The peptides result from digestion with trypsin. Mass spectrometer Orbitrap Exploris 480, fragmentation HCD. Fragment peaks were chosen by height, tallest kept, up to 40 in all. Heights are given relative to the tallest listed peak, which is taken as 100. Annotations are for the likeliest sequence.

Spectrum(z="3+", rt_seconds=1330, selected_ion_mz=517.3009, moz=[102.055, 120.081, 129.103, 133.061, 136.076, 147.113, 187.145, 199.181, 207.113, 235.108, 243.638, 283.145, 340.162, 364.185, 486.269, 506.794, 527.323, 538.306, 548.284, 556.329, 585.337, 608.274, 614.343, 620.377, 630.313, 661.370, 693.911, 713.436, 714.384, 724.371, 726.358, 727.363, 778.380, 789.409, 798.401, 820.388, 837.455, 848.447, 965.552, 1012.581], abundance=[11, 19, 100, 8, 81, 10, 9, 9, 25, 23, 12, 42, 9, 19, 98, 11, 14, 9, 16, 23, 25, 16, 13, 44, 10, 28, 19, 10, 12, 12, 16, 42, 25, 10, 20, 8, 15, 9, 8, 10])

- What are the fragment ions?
  147.113 is y1, 486.269 is y5, 243.638 is y5++, 585.337 is y6, 713.436 is y7, 1012.581 is y10, 506.794 is y10++, 556.329 is y11++, 620.377 is y12++, 693.911 is y13++, 538.306 is b4, 724.371 is b6, 837.455 is b7, 965.552 is b8, 129.103 is y1-H2O, 283.145 is a2, 340.162 is internal PGGQ, 102.055 is imm E, 120.081 is imm F, 136.076 is imm Y

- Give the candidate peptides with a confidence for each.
  YFKVGEIKVPGGQK
Certainty: confident, 99%
Another precursor seems to contribute: KYNAAIIGLAM[Oxidation]NEK (3+, m/z 517.95): 548.284 is b5, 608.274 is y5, 661.370 is b6, 778.380 is y7